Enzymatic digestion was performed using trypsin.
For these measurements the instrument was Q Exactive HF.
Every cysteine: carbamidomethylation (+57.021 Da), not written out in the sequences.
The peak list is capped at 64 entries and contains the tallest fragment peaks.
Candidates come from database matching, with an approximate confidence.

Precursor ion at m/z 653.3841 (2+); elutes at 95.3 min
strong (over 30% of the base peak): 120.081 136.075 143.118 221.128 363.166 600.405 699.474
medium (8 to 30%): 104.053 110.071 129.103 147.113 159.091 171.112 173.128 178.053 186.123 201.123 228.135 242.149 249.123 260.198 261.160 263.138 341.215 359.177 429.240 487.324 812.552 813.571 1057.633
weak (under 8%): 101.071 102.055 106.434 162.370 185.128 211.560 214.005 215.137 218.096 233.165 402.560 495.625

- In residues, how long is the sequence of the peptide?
  12 residues long.

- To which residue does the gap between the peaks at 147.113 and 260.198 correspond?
  The distance between the peaks is 113.085, which fits the residue mass of leucine or isoleucine (L/I), 113.084.

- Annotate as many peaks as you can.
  {"y1 +K": 147.113, "y2 +L": 260.198, "y5 +GGL": 487.324, "y6 +L": 600.405, "y7 +V": 699.474, "y8 +I": 812.552, "y10 +NM": 1057.633, "b2 +TF": 249.123, "b3 +N": 363.166, "y1-H2O": 129.103, "a2": 221.128, "internal LG-CO": 143.118, "internal LG": 171.112, "internal LGG": 228.135, "internal LGGL": 341.215, "internal NMI": 359.177, "immonium M": 104.053, "immonium F": 120.081}

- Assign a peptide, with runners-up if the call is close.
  {"TFNMIVLGGLLK": "99%"}